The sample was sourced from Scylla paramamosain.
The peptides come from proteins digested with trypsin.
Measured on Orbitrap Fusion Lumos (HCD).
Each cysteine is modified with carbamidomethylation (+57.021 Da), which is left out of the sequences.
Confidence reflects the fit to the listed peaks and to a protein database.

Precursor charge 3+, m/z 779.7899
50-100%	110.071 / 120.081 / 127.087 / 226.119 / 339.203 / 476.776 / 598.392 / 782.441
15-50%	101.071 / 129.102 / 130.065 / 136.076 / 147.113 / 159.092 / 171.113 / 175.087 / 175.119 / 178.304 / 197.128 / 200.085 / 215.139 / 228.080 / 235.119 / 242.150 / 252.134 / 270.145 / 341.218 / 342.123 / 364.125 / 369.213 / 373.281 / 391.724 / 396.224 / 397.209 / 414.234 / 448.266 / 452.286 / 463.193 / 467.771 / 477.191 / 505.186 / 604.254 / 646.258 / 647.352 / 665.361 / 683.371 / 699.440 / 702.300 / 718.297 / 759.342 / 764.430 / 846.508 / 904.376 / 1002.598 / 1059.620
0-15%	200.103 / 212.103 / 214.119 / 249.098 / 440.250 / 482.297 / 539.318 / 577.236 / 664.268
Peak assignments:
y(1) +K 147.113
y(3) +LL 373.281
y(5) +PQ 598.392
y(6) +T 699.440
y(7) +F 846.508
y(9) +GV 1002.598
y(10) +G 1059.620
b(3) +ELK(carb) 414.234
b(6) +PTA 683.371
b(7) +V 782.441
b(7)^2 391.724
b(8)^2 +I 448.266
b(9)^2 +G 476.776
y(1)-H2O 129.102
y(6)-H2O^2 341.218
b(3)-H2O 396.224
b(3)-NH3 397.209
b(6)-H2O 665.361
b(7)-H2O 764.430
b(9)-H2O^2 467.771
a(2) 215.139
int GAA 200.103
int AAA 214.119
int IGA 242.150
int PTA-H2O 252.134
int PTA 270.145
int PQL 339.203
int PTAV 369.213
int TPQL 440.250
int PQLL 452.286
int PTAVI 482.297
int PTAVIG 539.318
imm. Q 101.071
imm. F 120.081
Assignment: ELK(carb)PTAVIGAAAIGGVFTPQLLK
Chance of being right: 85%
Lower-ranked matches: (carb)-ELKPTAVIGAAAIGGVFTPQLLK, probability 5%
The peaks do not settle the modification site.
Mods: carbamylation on K3 | Molecular formula: C108H181N27O30 | Theoretical neutral mass: 2336.3468 Da | Precursor error: +0.5 ppm | Explained intensity: 53% | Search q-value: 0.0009 | Order not shown by the fragments: E1-K3, P4-A6, A10-I13, G15-V16, P19-Q20